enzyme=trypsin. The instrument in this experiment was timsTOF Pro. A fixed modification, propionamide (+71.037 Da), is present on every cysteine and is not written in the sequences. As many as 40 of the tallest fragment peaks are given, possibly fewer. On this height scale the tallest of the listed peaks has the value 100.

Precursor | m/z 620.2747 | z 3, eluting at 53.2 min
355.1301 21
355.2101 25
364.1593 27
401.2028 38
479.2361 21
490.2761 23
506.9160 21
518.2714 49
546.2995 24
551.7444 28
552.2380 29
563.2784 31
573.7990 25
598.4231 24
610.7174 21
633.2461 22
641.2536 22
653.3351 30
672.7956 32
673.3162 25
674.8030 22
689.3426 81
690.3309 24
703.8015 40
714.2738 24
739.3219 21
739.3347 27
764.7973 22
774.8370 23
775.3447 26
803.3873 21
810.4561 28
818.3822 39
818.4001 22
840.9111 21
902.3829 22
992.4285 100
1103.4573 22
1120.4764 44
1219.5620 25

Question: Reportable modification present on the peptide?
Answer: No modification to report.

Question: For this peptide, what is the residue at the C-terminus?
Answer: Lysine (K).

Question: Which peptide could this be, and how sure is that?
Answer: YFAEEVQCEGNSFHK [99%]

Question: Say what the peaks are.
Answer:
b3-H2O	364.1593
y4	518.2714
y9-H2O 2+	551.7444
y9-NH3 2+	552.2380
y11 2+	674.8030
y6	689.3426
y12 2+	739.3219
b6	739.3347
y13 2+	774.8370
y13 2+ isotope	775.3447
y7	818.3822
y8	992.4285
y9-NH3	1103.4573
y9	1120.4764
y10	1219.5620

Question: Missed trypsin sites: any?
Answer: No site was missed.

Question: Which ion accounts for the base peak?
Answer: The m/z 992.4285 peak is y8, meaning the last 8 residues (CEGNSFHK), charge 1+.

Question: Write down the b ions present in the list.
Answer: b6.

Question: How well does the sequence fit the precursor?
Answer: Referenced to the computed m/z of 620.2737, the error is +1.7 ppm.